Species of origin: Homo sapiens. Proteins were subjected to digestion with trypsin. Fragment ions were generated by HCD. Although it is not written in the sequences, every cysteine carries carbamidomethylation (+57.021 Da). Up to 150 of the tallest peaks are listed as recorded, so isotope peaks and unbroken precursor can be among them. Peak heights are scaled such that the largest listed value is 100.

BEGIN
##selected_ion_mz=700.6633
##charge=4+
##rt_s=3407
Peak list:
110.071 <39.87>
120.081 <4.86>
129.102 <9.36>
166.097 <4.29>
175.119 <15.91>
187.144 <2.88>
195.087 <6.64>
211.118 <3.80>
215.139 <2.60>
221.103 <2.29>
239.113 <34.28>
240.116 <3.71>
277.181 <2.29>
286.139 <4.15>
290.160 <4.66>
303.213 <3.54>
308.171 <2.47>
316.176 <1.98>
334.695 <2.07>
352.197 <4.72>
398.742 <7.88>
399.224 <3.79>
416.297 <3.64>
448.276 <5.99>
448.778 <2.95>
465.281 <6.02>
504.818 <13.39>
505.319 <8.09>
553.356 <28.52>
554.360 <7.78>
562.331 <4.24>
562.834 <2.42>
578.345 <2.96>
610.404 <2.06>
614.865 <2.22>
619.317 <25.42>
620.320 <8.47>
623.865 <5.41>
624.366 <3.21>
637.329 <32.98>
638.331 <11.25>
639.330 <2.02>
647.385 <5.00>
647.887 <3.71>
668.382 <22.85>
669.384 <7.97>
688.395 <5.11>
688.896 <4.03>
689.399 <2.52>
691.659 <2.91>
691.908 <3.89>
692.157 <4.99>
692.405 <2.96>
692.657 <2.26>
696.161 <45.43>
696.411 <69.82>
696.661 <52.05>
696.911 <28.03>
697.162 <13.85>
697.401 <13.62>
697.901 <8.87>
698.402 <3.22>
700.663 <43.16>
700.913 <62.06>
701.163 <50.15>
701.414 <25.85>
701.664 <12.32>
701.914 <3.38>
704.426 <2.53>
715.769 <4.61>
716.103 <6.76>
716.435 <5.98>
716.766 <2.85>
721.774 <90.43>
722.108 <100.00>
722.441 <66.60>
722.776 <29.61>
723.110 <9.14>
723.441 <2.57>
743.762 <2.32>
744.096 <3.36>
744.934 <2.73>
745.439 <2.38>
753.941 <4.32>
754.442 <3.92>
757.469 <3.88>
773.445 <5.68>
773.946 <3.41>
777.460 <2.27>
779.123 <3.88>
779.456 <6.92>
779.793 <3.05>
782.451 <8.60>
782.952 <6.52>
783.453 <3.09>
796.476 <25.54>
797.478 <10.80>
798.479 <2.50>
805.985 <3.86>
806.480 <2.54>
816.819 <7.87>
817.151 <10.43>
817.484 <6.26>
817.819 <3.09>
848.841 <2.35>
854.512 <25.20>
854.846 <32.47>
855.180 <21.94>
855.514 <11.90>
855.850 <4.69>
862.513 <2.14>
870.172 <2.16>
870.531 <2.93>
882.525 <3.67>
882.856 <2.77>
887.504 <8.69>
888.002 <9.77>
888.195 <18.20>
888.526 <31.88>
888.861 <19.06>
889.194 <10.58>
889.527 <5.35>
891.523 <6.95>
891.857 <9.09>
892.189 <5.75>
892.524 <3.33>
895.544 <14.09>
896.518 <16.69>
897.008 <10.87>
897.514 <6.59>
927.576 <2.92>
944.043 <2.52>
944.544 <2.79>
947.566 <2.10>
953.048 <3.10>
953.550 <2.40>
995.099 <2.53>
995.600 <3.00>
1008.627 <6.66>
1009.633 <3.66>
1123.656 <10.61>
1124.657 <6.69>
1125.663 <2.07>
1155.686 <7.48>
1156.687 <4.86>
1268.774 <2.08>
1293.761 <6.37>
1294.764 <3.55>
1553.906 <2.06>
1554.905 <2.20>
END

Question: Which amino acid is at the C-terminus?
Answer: Arginine, R.

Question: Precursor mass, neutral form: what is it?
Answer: The neutral mass is 2798.624 Da, from (m/z − 1.00728) × 4.

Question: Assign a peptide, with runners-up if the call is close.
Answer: HTLIGDIRGIGLFIGIDLVKDHLKR
Certainty: secure

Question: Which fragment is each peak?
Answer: 175.119 is y1; 303.213 is y2; 416.297 is y3; 553.356 is y4; 277.181 is y4^2+; 668.382 is y5; 334.695 is y5^2+; 796.476 is y6; 398.742 is y6^2+; 895.544 is y7; 448.276 is y7^2+; 1008.627 is y8; 504.818 is y8^2+; 1123.656 is y9; 562.331 is y9^2+; 1293.761 is y11; 647.385 is y11^2+; 1553.906 is y13; 777.460 is y13^2+; 862.513 is y15^2+; 947.566 is y17^2+; 721.774 is y19^3+; 779.123 is y21^3+; 816.819 is y22^3+; 854.512 is y23^3+; 888.195 is y24^3+; 239.113 is b2; 352.197 is b3; 465.281 is b4; 637.329 is b6; 623.865 is b12^2+; 697.401 is b13^2+; 753.941 is b14^2+; 782.451 is b15^2+; 953.048 is b18^2+; 779.456 is y6-NH3; 221.103 is b2-H2O; 619.317 is b6-H2O; 614.865 is b12-H2O^2+; 688.395 is b13-H2O^2+; 744.934 is b14-H2O^2+; 773.445 is b15-H2O^2+; 887.504 is b17-H2O^2+; 944.043 is b18-H2O^2+; 211.118 is a2; 696.161 is p-H2O^4+; 696.411 is p-NH3^4+; 700.663 is p^4+; 187.144 is internal TL-CO; 215.139 is internal TL; 286.139 is internal IGD; 399.224 is internal LIGD; 110.071 is Imm-H; 120.081 is Imm-F; 240.116 is b2 13C; 448.778 is y7^2+ 13C; 505.319 is y8^2+ 13C; 554.360 is y4 13C; 562.834 is y9^2+ 13C; 620.320 is b6-H2O 13C; 624.366 is b12^2+ 13C; 638.331 is b6 13C; 639.330 is b6 13C2; 647.887 is y11^2+ 13C; 669.384 is y5 13C; 688.896 is b13-H2O^2+ 13C; 689.399 is b13-H2O^2+ 13C2; 696.661 is p-NH3^4+ 13C; 696.911 is p-NH3^4+ 13C2; 697.162 is p-NH3^4+ 13C3; 697.901 is b13^2+ 13C; 698.402 is b13^2+ 13C2; 700.913 is p^4+ 13C; 701.163 is p^4+ 13C2; 701.414 is p^4+ 13C3; 722.108 is y19^3+ 13C; 722.441 is y19^3+ 13C2; 722.776 is y19^3+ 13C3; 745.439 is b14-H2O^2+ 13C; 754.442 is b14^2+ 13C; 773.946 is b15-H2O^2+ 13C; 782.952 is b15^2+ 13C; 783.453 is b15^2+ 13C2; 797.478 is y6 13C; 798.479 is y6 13C2; 817.151 is y22^3+ 13C; 817.484 is y22^3+ 13C2; 817.819 is y22^3+ 13C3; 854.846 is y23^3+ 13C; 855.180 is y23^3+ 13C2; 855.514 is y23^3+ 13C3; 888.002 is b17-H2O^2+ 13C; 888.526 is y24^3+ 13C; 888.861 is y24^3+ 13C2; 889.194 is y24^3+ 13C3; 944.544 is b18-H2O^2+ 13C; 953.550 is b18^2+ 13C; 1009.633 is y8 13C; 1124.657 is y9 13C; 1125.663 is y9 13C2; 1294.764 is y11 13C; 1554.905 is y13 13C

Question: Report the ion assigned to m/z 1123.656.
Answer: The peak at m/z 1123.656 is y9: the last 9 residues (DLVKDHLKR), charge 1+.

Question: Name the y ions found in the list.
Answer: y1, y2, y3, y4, y5, y6, y7, y8, y9, y11, y13, y15, y17, y19, y21, y22, y23 and y24.

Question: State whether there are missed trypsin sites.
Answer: Uncut after R8, K20 and K24; total 3.

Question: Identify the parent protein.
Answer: Ethanolamine-phosphate phospho-lyase (ETNPPL, Q8TBG4), residues 354 to 378.